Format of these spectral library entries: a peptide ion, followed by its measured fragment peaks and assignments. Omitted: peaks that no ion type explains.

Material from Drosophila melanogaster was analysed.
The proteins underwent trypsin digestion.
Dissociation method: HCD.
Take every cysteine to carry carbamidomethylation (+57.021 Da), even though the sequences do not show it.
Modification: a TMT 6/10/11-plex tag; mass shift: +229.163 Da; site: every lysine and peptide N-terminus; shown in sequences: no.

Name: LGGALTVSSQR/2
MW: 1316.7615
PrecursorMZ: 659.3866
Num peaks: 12
158.0927 7 y1-NH3
175.1193 21 y1
230.1704 100 cleaved tag
315.2599 4 a1
343.2548 4 b1
372.2815 11 a2
400.2765 79 b2
457.2982 24 b3
528.3348 5 b4
641.4199 12 b5
742.4677 7 b6
975.5231 7 y10
Conf.: very high